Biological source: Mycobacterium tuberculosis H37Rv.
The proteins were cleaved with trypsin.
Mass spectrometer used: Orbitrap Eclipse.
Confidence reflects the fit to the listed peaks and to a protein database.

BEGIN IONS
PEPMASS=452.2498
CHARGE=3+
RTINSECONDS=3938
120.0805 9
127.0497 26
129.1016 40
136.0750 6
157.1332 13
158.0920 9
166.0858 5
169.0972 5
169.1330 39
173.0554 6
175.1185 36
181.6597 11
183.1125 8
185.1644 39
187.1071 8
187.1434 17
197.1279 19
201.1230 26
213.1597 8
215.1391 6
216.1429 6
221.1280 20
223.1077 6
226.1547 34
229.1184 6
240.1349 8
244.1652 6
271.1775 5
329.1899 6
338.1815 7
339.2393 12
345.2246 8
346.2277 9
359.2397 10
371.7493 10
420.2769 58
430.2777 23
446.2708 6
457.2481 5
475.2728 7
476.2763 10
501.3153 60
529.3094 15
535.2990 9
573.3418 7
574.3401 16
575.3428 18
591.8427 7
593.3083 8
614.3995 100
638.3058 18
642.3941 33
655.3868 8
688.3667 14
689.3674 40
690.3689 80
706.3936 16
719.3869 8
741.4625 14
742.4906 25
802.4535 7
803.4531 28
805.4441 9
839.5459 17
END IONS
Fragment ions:
158.0920	y1-NH3
173.0554	b2
175.1185	y1
271.1775	y2-NH3
339.2393	int. PKL
359.2397	y3
371.7493	y7++
420.2769	y8++
430.2777	y4
501.3153	y5
535.2990	y10++
591.8427	y11++
614.3995	y6
742.4906	y7
839.5459	y8
Candidates, best first:
1) GDIDDPKLAAALR (0.99)
Share of listed intensity explained: 33%; Protein: Uncharacterized protein Rv1480 (Rv1480, P9WLX5); Residues: 18-30; Species: Mycobacterium tuberculosis; Neutral mass: 1353.728 Da; Residues whose order the peaks leave open: G1-D2, A11-L12